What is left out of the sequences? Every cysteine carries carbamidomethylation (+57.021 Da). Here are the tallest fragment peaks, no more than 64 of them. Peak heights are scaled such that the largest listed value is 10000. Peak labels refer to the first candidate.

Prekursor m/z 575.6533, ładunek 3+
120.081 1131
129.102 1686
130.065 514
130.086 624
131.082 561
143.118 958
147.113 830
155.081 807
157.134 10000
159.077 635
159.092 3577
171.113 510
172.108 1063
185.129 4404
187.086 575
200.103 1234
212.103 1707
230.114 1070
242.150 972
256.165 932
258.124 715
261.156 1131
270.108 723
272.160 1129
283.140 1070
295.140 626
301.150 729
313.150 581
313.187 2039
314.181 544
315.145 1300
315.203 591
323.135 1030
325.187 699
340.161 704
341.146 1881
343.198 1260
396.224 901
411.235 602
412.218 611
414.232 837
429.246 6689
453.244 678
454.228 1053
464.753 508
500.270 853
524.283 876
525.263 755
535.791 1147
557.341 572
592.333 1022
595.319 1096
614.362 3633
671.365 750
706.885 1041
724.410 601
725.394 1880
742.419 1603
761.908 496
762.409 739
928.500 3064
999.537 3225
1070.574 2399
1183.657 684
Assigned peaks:
* 147.113 = y1 +K
* 261.156 = y2 +N
* 131.082 = y2^2
* 429.246 = y4 +PA
* 557.341 = y5 +K
* 614.362 = y6 +G
* 742.419 = y7 +Q
* 928.500 = y8 +W
* 464.753 = y8^2
* 999.537 = y9 +A
* 500.270 = y9^2
* 1070.574 = y10 +A
* 535.791 = y10^2
* 1183.657 = y11 +L
* 592.333 = y11^2
* 671.365 = y13^2 +SA
* 706.885 = y14^2 +A
* 185.129 = b2 +AL
* 313.187 = b3 +Q
* 129.102 = y1-H2O
* 130.086 = y1-NH3
* 314.181 = y3-H2O
* 411.235 = y4-H2O
* 412.218 = y4-NH3
* 725.394 = y7-NH3
* 761.908 = y15-H2O^2
* 762.409 = y15-NH3^2
* 453.244 = b5-H2O
* 454.228 = b5-NH3
* 524.283 = b6-H2O
* 525.263 = b6-NH3
* 157.134 = a2
* 159.077 = int AS
* 172.108 = int QA-CO
* 200.103 = int QA
* 212.103 = int ASA-H2O
* 230.114 = int ASA
* 242.150 = int LQ
* 256.165 = int ALA
* 258.124 = int AW
* 272.160 = int SAL
* 283.140 = int PAN
* 315.145 = int WQ
* 343.198 = int ASAL
* 159.092 = W immonium
ID: ALQASALAAWQGKPANK (firm, 99%)
Modified residues: none | Formula: C77H125N23O22 | Calculated monoisotopic mass: 1723.9370 Da | Precursor mass error: +0.6 ppm | Explained intensity: 83% | Bonds covered: 13 of 16 | Protein match: Fructose-bisphosphate aldolase (aldob, A0A8C4EGH7) | Precursor neutral mass: 1723.938 Da | Stretches of unproven order: A1-L2, S5-A6, P14-A15

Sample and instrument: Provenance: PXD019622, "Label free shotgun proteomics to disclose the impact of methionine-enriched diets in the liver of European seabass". This sample is of Dicentrarchus labrax origin. The sample: material: liver; time: 85 days of feeding. Protease: trypsin. Instrument = Q Exactive.